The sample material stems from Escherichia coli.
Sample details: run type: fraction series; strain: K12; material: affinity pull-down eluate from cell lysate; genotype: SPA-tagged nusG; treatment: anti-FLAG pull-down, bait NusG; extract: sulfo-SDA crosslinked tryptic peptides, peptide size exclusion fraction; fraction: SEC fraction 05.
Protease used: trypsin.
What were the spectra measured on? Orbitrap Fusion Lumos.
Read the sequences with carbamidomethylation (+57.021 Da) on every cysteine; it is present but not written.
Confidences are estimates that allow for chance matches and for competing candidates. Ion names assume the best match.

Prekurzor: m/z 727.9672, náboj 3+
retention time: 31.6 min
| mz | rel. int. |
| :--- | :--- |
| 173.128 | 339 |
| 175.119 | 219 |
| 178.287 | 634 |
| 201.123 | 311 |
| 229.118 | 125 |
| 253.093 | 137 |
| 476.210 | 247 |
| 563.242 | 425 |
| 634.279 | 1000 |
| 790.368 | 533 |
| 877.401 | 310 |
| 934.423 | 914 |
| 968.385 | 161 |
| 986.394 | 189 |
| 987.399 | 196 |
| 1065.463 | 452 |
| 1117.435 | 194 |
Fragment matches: 175.12 y1 +R, 476.21 y4 +GED, 563.24 y5 +S, 634.28 y6 +A, 790.37 y8 +GV, 877.40 y9 +S, 934.42 y10 +G, 1065.46 y11 +M, 201.12 b2 +TV, 986.39 b9, 1117.44 b10 +M, 968.39 b9-H2O, 173.13 a2, 987.40 b9 iso1
What it could be:
#1 TVMSEM(+15.99)GYAMMGSGVASGEDR, probability 55%
#2 TVM(+15.99)SEMGYAMMGSGVASGEDR, probability 40%
Too few site-determining ions to place the modification firmly.
From protein: Cell division protein FtsZ (ftsZ, P0A9A8) | Protein positions: 215-235 | Organism: Escherichia coli | Neutral mass: 2180.880 Da